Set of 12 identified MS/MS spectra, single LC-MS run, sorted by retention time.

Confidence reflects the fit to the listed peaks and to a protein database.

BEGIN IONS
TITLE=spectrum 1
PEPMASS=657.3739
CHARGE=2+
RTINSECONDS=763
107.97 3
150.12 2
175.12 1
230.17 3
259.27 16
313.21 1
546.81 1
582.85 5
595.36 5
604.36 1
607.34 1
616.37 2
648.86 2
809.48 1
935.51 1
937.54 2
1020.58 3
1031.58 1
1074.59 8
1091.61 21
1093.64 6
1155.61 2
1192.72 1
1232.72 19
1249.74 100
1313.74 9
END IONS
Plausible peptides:
* [TMT6plex]-M[Oxidation]QGYGK[TMT6plex]R, 90%
PTMs: a TMT 6/10/11-plex tag on the N-terminus, oxidation on M1 and a TMT 6/10/11-plex tag on K6
Molecular formula: C51[13C]8H98N14[15N]2O15S
Precursor mass error: +0.4 ppm
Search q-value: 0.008
Ion assignments: 175.12 (y1), 230.17 (tag ion), 648.86 (p-17^2), 809.48 (y5), 937.54 (y6), 1313.74 (p)

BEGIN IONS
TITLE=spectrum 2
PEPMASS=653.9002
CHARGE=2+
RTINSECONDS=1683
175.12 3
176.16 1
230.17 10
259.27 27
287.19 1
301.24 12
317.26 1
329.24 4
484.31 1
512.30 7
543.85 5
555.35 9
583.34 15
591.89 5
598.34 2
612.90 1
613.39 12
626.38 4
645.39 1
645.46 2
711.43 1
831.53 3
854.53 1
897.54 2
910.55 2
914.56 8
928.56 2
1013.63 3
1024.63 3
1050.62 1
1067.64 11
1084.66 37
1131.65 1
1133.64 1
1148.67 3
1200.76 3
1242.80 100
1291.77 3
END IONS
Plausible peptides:
* [TMT6plex]-VM[Oxidation]GELK[TMT6plex]R, 90%
PTMs: a TMT 6/10/11-plex tag on the N-terminus, oxidation on M2 and a TMT 6/10/11-plex tag on K6
Molecular formula: C51[13C]8H105N13[15N]2O15S
Precursor mass error: +1.1 ppm
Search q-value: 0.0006
Ion assignments: 175.12 (y1), 230.17 (tag ion), 301.24 (a1), 329.24 (b1), 598.34 (b4-64), 645.39 (p-17^2), 645.46 (y3), 711.43 (b5-64), 831.53 (y5), 914.56 (y6-64)

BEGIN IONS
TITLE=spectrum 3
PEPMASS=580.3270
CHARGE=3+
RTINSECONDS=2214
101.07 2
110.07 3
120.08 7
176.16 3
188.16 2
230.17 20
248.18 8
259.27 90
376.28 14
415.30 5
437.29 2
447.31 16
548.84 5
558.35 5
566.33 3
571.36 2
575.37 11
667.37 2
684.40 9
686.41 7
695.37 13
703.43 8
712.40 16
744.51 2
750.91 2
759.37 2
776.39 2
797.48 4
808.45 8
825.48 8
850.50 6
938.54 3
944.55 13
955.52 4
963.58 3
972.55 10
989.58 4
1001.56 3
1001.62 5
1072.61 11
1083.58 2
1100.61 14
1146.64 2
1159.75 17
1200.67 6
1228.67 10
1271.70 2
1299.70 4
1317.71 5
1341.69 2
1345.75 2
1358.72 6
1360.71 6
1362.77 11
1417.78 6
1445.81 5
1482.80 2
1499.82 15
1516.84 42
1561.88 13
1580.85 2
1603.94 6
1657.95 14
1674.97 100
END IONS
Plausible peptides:
* [TMT6plex]-M[Oxidation]RNELFQQAK[TMT6plex], 90%
PTMs: a TMT 6/10/11-plex tag on the N-terminus, oxidation on M1 and a TMT 6/10/11-plex tag on K10
Molecular formula: C70[13C]8H129N19[15N]2O21S
Precursor mass error: -0.6 ppm
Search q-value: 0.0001
Ion assignments: 101.07 (imm Q), 120.08 (imm F), 230.17 (tag ion), 376.28 (y1), 447.31 (y2), 558.35 (y3-17), 575.37 (y3), 686.41 (y4-17), 703.43 (y4), 712.40 (b4-64), 759.37 (b4-17), 776.39 (b4), 825.48 (b5-64), 850.50 (y5), 963.58 (y6), 972.55 (b6-64), 1100.61 (b7-64), 1228.67 (b8-64), 1299.70 (b9-64), 1345.75 (y9-17), 1362.77 (y9)

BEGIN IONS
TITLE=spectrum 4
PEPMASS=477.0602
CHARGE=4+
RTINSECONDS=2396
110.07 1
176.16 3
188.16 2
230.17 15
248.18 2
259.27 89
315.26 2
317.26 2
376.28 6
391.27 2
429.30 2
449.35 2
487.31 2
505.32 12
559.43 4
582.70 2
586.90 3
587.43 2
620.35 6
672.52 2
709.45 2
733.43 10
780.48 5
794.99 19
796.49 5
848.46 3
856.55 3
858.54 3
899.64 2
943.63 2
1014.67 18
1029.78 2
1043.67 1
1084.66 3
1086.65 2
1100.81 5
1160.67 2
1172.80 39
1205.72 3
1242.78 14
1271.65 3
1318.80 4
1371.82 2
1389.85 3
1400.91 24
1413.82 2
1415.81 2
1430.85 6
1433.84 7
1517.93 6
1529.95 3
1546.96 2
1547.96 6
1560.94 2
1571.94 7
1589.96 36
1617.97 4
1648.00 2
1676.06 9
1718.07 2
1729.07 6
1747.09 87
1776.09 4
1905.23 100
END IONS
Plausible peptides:
* [TMT6plex]-K[TMT6plex]IK[TMT6plex]DIDEK[TMT6plex], 99%
PTMs: a TMT 6/10/11-plex tag on the N-terminus, a TMT 6/10/11-plex tag on K1, a TMT 6/10/11-plex tag on K3 and a TMT 6/10/11-plex tag on K8
Molecular formula: C75[13C]16H157N15[15N]4O23
Precursor mass error: -0.0 ppm
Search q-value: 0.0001
Ion assignments: 230.17 (tag ion), 376.28 (y1), 429.30 (b5^3), 487.31 (y2-18), 505.32 (y2), 559.43 (a1), 586.90 (b4^2), 587.43 (b1), 620.35 (y3), 672.52 (a2), 733.43 (y4), 848.46 (y5), 1029.78 (a3), 1172.80 (b4), 1205.72 (y6), 1318.80 (y7), 1400.91 (b6), 1529.95 (b7), 1905.23 (p)

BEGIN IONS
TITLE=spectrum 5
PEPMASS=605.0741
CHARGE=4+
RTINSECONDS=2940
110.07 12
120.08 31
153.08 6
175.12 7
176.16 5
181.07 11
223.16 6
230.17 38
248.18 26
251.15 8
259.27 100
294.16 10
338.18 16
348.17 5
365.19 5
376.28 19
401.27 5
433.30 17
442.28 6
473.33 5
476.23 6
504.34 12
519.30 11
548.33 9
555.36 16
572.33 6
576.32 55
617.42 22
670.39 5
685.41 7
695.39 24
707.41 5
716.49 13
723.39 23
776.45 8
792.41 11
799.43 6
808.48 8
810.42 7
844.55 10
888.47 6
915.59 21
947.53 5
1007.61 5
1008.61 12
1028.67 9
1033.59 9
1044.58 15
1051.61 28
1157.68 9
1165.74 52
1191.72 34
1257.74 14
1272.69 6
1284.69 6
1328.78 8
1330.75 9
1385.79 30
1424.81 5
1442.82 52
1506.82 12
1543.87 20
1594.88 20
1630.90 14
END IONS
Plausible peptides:
* [TMT6plex]-TSTGFSTGGATK[TMT6plex]EDIALM[Oxidation]R, 90%
PTMs: a TMT 6/10/11-plex tag on the N-terminus, a TMT 6/10/11-plex tag on K12 and oxidation on M18
Molecular formula: C97[13C]8H175N25[15N]2O35S
Precursor mass error: -0.0 ppm
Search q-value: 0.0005
Ion assignments: 120.08 (imm F), 175.12 (y1), 230.17 (tag ion), 442.28 (y4-64), 519.30 (b3), 548.33 (a4), 555.36 (y5-64), 576.32 (b4), 670.39 (y6-64), 695.39 (a5), 723.39 (b5), 792.41 (b6-18), 799.43 (y7-64), 810.42 (b6), 1257.74 (y9-64), 1328.78 (y10-64), 1385.79 (y11-64), 1442.82 (y12-64), 1506.82 (y12), 1543.87 (y13-64), 1630.90 (y14-64)

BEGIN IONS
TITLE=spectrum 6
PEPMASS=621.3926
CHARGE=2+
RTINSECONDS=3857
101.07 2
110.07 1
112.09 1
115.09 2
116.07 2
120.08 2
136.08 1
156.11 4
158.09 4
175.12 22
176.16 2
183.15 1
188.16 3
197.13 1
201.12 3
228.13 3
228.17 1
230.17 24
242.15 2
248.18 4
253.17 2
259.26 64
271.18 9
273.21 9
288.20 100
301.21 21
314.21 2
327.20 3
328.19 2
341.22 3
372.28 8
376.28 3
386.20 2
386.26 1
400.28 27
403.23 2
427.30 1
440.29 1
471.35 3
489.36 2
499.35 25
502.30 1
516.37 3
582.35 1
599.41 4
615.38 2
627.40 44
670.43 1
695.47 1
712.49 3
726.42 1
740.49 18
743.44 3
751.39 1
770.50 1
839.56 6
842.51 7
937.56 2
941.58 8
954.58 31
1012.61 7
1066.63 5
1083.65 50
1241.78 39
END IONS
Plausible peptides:
* [TMT6plex]-AVVQIVDLR, 99%
PTMs: a TMT 6/10/11-plex tag on the N-terminus
Molecular formula: C53[13C]4H101N14[15N]O15
Precursor mass error: +0.0 ppm
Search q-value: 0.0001
Ion assignments: 101.07 (imm Q), 112.09 (imm R-17), 158.09 (y1-17), 175.12 (y1), 228.13 (internal-VQ), 230.17 (tag ion), 242.15 (internal-QI), 271.18 (y2-17), 273.21 (a1), 288.20 (y2), 301.21 (b1), 327.20 (internal-VVQ), 328.19 (internal-IVD), 341.22 (internal-VQI), 372.28 (a2), 386.20 (y3-17), 400.28 (b2), 403.23 (y3), 440.29 (internal-VVQI), 471.35 (a3), 499.35 (b3), 502.30 (y4), 599.41 (a4), 615.38 (y5), 627.40 (b4), 712.49 (a5), 726.42 (y6-17), 740.49 (b5), 743.44 (y6), 839.56 (b6), 842.51 (y7), 937.56 (b7-17), 941.58 (y8), 954.58 (b7), 1241.78 (p)

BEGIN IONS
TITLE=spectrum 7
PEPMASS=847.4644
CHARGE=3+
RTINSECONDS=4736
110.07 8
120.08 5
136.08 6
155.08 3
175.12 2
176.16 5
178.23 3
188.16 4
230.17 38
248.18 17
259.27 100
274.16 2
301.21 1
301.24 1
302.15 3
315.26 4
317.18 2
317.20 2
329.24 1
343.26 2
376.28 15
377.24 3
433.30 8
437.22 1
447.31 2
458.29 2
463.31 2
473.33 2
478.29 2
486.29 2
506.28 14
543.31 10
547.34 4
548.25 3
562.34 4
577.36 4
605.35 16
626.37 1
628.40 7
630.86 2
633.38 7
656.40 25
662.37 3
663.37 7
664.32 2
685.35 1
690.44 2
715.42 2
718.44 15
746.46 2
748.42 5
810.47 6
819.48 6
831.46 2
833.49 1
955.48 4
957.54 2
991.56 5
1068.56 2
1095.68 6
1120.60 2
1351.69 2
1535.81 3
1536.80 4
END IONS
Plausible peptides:
* [TMT6plex]-AGGAGIPGFYTATGVGTSIAEGK[TMT6plex], 99%
PTMs: a TMT 6/10/11-plex tag on the N-terminus and a TMT 6/10/11-plex tag on K23
Molecular formula: C108[13C]8H184N26[15N]2O35
Precursor mass error: +1.0 ppm
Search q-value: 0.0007
Ion assignments: 120.08 (imm F), 136.08 (imm Y), 230.17 (tag ion), 301.21 (b1), 302.15 (internal-PGF), 376.28 (y1), 433.30 (y2), 486.29 (b4), 543.31 (b5), 562.34 (y3), 628.40 (a6), 633.38 (y4), 656.40 (b6), 746.46 (y5), 810.47 (b8), 833.49 (y6), 957.54 (b9), 991.56 (y8), 1120.60 (b10)

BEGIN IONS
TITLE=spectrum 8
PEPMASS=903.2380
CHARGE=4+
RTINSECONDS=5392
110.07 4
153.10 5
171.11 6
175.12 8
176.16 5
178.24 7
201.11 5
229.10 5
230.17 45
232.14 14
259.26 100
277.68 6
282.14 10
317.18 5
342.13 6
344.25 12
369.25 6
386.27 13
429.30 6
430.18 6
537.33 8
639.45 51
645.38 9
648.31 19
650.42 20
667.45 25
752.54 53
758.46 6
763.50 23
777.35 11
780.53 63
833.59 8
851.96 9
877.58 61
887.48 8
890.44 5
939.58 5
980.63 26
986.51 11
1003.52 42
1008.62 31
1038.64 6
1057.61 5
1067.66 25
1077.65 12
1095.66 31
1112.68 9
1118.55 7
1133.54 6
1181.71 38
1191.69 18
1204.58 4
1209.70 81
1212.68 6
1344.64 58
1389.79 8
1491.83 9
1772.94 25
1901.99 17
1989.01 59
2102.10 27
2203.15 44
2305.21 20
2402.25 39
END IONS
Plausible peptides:
* [TMT6plex]-RPAILPMSNPTTLSEAK[TMT6plex]PEDLIEWTEGR, 99%
PTMs: a TMT 6/10/11-plex tag on the N-terminus and a TMT 6/10/11-plex tag on K17
Molecular formula: C154[13C]8H263N39[15N]2O49S
Precursor mass error: -1.4 ppm
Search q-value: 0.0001
Ion assignments: 175.12 (y1), 201.11 (internal-PM-28), 229.10 (internal-PM), 230.17 (tag ion), 232.14 (y2), 277.68 (b3^2), 342.13 (internal-PED), 386.27 (b1), 429.30 (internal-AK[TMT6plex]), 430.18 (internal-PMSN), 537.33 (b3-17), 639.45 (a4), 645.38 (internal-SEAK[TMT6plex]), 648.31 (y5), 650.42 (b4-17), 667.45 (b4), 752.54 (a5), 763.50 (b5-17), 777.35 (y6), 780.53 (b5), 877.58 (b6), 890.44 (y7), 980.63 (a7), 1003.52 (y8), 1008.62 (b7), 1067.66 (a8), 1077.65 (b8-18), 1095.66 (b8), 1118.55 (y9), 1181.71 (a9), 1191.69 (b9-18), 1209.70 (b9), 1344.64 (y11), 1389.79 (b11-18), 1491.83 (b12-17), 1772.94 (y13), 1901.99 (y14), 1989.01 (y15), 2102.10 (y16), 2203.15 (y17)

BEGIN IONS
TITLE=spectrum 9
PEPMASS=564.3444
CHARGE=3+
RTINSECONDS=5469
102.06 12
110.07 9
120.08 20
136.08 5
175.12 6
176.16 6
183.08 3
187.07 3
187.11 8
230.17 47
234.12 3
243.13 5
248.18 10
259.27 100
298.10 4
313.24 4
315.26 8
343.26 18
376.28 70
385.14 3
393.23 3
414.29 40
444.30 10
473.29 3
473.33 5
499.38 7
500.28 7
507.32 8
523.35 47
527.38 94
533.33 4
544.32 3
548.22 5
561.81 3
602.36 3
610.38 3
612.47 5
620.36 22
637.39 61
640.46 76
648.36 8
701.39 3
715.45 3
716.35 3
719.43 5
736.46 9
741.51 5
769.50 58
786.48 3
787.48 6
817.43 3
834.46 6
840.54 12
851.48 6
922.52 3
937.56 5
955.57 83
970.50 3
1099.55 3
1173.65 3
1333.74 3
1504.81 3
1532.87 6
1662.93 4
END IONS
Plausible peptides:
* [TMT6plex]-LALLEADVNFK[TMT6plex], 99%
PTMs: a TMT 6/10/11-plex tag on the N-terminus and a TMT 6/10/11-plex tag on K11
Molecular formula: C73[13C]8H133N15[15N]2O21
Precursor mass error: +2.5 ppm
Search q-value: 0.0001
Ion assignments: 102.06 (imm E), 120.08 (imm F), 187.07 (internal-AD), 230.17 (tag ion), 243.13 (internal-LE), 315.26 (a1), 343.26 (b1), 376.28 (y1), 414.29 (b2), 499.38 (a3), 523.35 (y2), 527.38 (b3), 612.47 (a4), 620.36 (y3-17), 637.39 (y3), 640.46 (b4), 719.43 (y4-17), 736.46 (y4), 741.51 (a5), 769.50 (b5), 834.46 (y5-17), 840.54 (b6), 851.48 (y5), 922.52 (y6), 937.56 (b7-18), 955.57 (b7)

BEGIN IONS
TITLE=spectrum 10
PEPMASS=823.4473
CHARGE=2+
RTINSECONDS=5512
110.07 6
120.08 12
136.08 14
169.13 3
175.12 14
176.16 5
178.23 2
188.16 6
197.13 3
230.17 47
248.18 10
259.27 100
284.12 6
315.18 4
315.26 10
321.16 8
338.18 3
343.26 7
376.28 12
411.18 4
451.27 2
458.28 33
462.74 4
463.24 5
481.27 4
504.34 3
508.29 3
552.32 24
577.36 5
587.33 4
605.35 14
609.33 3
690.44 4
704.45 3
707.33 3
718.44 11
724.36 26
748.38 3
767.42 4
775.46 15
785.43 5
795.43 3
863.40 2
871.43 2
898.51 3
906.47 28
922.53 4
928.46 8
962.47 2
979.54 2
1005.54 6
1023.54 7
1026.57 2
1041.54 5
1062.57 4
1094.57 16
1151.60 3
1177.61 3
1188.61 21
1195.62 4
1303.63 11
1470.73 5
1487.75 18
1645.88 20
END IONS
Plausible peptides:
* [TMT6plex]-IDFIGFGDTIYR, 99%
PTMs: a TMT 6/10/11-plex tag on the N-terminus
Molecular formula: C75[13C]4H117N16[15N]O21
Precursor mass error: +5.2 ppm
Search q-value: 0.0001
Ion assignments: 120.08 (imm F), 136.08 (imm Y), 175.12 (y1), 230.17 (tag ion), 315.26 (a1), 321.16 (y2-17), 338.18 (y2), 343.26 (b1), 451.27 (y3), 458.28 (b2), 552.32 (y4), 577.36 (a3), 605.35 (b3), 690.44 (a4), 707.33 (y6-17), 718.44 (b4), 724.36 (y6), 775.46 (b5), 871.43 (y7), 922.53 (b6), 928.46 (y8), 979.54 (b7), 1041.54 (y9), 1094.57 (b8), 1177.61 (b9-18), 1188.61 (y10), 1195.62 (b9), 1303.63 (y11), 1645.88 (p)

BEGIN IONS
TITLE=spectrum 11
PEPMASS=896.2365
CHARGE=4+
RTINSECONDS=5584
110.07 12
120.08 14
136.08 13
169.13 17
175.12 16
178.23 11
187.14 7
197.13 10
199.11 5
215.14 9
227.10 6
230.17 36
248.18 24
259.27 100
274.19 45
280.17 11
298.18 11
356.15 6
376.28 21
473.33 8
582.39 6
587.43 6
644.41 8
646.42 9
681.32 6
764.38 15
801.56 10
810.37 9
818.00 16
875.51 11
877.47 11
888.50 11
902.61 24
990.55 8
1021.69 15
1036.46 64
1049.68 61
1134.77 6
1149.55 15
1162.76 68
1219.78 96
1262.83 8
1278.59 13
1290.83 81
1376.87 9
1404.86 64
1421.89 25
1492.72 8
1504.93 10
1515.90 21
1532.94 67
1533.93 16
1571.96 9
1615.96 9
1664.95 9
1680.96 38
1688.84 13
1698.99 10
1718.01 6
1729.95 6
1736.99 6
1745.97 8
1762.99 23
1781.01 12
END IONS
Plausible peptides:
* [TMT6plex]-K[TMT6plex]TITFIGANQM[Oxidation]TLPVTLELPEEEYDVR, 99%
PTMs: a TMT 6/10/11-plex tag on the N-terminus, a TMT 6/10/11-plex tag on K1 and oxidation on M11
Molecular formula: C155[13C]8H263N35[15N]2O50S
Precursor mass error: +1.8 ppm
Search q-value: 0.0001
Ion assignments: 120.08 (imm F), 136.08 (imm Y), 169.13 (internal-PV-28), 175.12 (y1), 187.14 (internal-TI-28), 197.13 (internal-PV), 199.11 (internal-PE-28), 215.14 (internal-TI), 227.10 (internal-PE), 230.17 (tag ion), 274.19 (y2), 280.17 (internal-PVT-18), 298.18 (internal-PVT), 356.15 (internal-PEE), 587.43 (b1), 681.32 (y5), 801.56 (b3), 810.37 (y6), 902.61 (b4), 1021.69 (a5), 1036.46 (y8), 1049.68 (b5), 1134.77 (a6), 1149.55 (y9), 1162.76 (b6), 1219.78 (b7), 1262.83 (a8), 1278.59 (y10), 1290.83 (b8), 1376.87 (a9), 1404.86 (b9), 1492.72 (y12), 1515.90 (b10-17), 1615.96 (b11-64), 1688.84 (y14), 1762.99 (b12-18), 1781.01 (b12)

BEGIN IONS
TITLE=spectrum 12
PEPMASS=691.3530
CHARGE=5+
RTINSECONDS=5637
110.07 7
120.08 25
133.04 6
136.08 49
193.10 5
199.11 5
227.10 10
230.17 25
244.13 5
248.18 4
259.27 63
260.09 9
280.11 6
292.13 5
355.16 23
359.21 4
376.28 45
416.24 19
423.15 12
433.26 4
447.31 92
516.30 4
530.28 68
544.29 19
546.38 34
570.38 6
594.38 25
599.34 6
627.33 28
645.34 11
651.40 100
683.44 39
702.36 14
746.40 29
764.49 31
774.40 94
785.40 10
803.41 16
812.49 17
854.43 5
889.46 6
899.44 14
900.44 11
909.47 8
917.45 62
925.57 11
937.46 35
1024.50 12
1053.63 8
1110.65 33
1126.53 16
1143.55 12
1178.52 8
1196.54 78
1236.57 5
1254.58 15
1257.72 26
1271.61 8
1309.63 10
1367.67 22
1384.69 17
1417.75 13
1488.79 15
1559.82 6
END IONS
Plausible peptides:
* [TMT6plex]-EGQTGTNPEQLFAAGYAAC[Carbamidomethyl]FGGALEHVAK[TMT6plex], 99%
PTMs: a TMT 6/10/11-plex tag on the N-terminus, carbamidomethylation on C19 and a TMT 6/10/11-plex tag on K29
Molecular formula: C147[13C]8H236N38[15N]2O47S
Precursor mass error: +1.4 ppm
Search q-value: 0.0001
Ion assignments: 110.07 (imm H), 120.08 (imm F), 133.04 (imm C(cam)), 136.08 (imm Y), 199.11 (internal-PE-28), 227.10 (internal-PE), 230.17 (tag ion), 292.13 (internal-AGY), 355.16 (internal-PEQ), 359.21 (b1), 376.28 (y1), 416.24 (b2), 447.31 (y2), 516.30 (a3), 544.29 (b3), 546.38 (y3), 627.33 (b4-18), 645.34 (b4), 683.44 (y4), 702.36 (b5), 785.40 (b6-18), 803.41 (b6), 812.49 (y5), 889.46 (a7), 899.44 (b7-18), 900.44 (b7-17), 917.45 (b7), 925.57 (y6), 1053.63 (y8), 1110.65 (y9), 1126.53 (b9-17), 1143.55 (b9), 1254.58 (b10-17), 1257.72 (y10), 1271.61 (b10), 1367.67 (b11-17), 1384.69 (b11), 1417.75 (y11), 1488.79 (y12), 1559.82 (y13)
Further peaks fit a co-eluting peptide: [TMT6plex]-ADNPFYSGDLLGFAK[TMT6plex] [z=3] - 530.28 (b3), 594.38 (y3), 651.40 (y4), 764.49 (y5), 774.40 (b5), 937.46 (b6), 1024.50 (b7), 1196.54 (b9), 1309.63 (b10)

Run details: Source species: Bacillus subtilis PY79. Experimental condition: strain: PY79; material: mature spores; extract: high pH reversed-phase peptide fraction; fraction: 5. Proteolysis was carried out with trypsin. For these measurements the instrument was Orbitrap Fusion.